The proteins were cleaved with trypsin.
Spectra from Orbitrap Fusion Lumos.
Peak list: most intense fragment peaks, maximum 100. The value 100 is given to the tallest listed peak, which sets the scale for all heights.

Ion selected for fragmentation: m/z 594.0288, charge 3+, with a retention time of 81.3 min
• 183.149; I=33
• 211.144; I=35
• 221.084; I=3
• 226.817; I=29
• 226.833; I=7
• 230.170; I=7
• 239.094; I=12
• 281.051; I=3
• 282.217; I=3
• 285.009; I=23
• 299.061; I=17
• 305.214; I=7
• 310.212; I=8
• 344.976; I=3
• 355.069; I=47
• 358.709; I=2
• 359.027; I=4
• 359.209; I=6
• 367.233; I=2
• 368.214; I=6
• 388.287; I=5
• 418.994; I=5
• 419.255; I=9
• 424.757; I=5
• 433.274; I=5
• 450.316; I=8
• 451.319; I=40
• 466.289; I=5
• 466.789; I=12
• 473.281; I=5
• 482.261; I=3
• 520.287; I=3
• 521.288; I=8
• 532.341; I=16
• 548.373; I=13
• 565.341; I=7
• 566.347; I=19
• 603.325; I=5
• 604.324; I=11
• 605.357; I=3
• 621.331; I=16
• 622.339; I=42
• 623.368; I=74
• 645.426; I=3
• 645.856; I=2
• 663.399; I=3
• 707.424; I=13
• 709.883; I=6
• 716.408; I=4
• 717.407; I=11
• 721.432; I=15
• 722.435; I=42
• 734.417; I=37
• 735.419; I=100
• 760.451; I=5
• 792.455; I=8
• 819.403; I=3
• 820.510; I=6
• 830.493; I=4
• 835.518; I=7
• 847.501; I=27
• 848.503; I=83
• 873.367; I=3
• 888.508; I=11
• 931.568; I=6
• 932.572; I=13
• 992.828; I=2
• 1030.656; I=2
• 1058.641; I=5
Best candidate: (+304.21)-SETLLPLVGDK(+304.21) (0.99)
Molecular formula: C68[13C]14H140N14[15N]4O24; Monoisotopic mass: 1779.0639 Da; Cleavages seen: 9 of 10; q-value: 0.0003; Measured neutral mass: 1779.065 Da
Identified fragments: 183.15 int. LP-CO; 211.14 int. LP; 305.21 cleaved tag; 310.21 int. PLV; 367.23 int. PLVG; 451.32 y1; 466.79 y6^2; 482.26 int. PLVGD; 521.29 b2; 566.35 y2; 604.32 b3-H2O; 605.36 y3-H2O; 622.34 b3; 623.37 y3; 707.42 a4; 717.41 b4-H2O; 722.44 y4; 735.42 b4; 820.51 a5; 830.49 b5-H2O; 835.52 y5; 848.50 b5; 932.57 y6; 1058.64 b7